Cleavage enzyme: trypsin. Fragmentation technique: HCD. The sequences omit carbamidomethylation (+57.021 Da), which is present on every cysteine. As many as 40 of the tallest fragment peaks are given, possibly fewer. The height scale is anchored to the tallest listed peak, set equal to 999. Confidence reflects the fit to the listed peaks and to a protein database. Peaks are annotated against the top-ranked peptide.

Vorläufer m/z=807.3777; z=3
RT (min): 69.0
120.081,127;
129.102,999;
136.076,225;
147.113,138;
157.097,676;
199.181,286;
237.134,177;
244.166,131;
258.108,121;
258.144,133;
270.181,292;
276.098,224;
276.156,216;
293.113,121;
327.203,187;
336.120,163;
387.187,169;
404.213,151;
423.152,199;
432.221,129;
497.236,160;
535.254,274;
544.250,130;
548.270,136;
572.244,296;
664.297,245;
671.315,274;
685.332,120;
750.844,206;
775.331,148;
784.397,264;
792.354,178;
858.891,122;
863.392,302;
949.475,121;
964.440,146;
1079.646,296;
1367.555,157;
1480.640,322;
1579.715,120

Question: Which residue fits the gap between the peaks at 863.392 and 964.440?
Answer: Delta = 101.048; match: threonine (T) (residue mass 101.048).

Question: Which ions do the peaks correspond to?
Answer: 147.113: y1 | 276.156: y2 | 404.213: y3 | 535.254: y4 | 664.297: y5 | 792.354: y6 | 863.392: y7 | 964.440: y8 | 1367.555: y11 | 1480.640: y12 | 1579.715: y13 | 858.891: y14²⁺ | 157.097: b1 | 270.181: b2 | 327.203: b3 | 258.144: y2-H2O | 387.187: y3-NH3 | 775.331: y6-NH3 | 129.102: a1 | 237.134: int(VH) | 258.108: int(QE) | 336.120: int(GYD) | 136.076: imm(Y)

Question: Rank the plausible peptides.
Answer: [Carbamyl]-LLGYDVHVLCDQTAQEMQEK [99%]

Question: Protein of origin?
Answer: Caspase-2 (CASP2, P42575), residues 235 to 254.

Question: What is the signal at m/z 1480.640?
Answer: You are looking at y12 at m/z 1480.640, which corresponds to the last 12 residues (LCDQTAQEMQEK), charge 1+.

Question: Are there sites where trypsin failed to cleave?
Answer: No missed sites.

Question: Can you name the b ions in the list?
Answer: b1, b2 and b3.